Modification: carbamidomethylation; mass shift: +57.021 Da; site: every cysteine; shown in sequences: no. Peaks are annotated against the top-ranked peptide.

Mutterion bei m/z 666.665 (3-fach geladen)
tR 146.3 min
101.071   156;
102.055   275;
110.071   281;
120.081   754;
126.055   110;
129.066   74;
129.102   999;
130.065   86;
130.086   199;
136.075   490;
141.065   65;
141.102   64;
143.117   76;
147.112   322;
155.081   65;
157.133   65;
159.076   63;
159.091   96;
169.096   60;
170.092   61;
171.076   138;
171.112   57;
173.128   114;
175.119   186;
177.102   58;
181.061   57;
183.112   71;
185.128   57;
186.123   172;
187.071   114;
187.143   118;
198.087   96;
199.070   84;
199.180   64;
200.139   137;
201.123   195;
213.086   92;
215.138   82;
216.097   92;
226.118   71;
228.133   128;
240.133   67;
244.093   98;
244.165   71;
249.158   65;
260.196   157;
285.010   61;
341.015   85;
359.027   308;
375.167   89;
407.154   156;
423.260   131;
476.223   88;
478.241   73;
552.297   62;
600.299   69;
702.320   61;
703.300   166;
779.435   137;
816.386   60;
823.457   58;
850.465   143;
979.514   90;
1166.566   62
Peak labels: 129.102 is y1-H2O | 120.081 is imm. F | 136.075 is imm. Y | 147.112 is y1 | 102.055 is imm. E | 130.086 is y1-NH3 | 703.300 is b7-NH3 | 260.196 is y2 | 407.154 is internal-NEY | 101.071 is a1 | 850.465 is y7 | 779.435 is y6 | 423.260 is y3 | 198.087 is b2-H2O | 216.097 is b2 | 979.514 is y8 | 199.070 is b2-NH3 | 552.297 is y4 | 702.320 is b7-H2O | 816.386 is b8-NH3
Top hit: QSGFGKDLGEEALNEYLK (0.90)
Formula: C88H136N22O31
Intensity explained: 52%
Bonds covered: 8 of 17
Taxon: Homo sapiens

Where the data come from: Taxon: Homo sapiens. Conditions of this sample: material: primary fibroblasts; treatment: untreated control; extract: cytoplasmic fraction; method: LC-MS/MS data-dependent, Q Exactive, label-free. Cleaved with trypsin. Fragmentation used: HCD.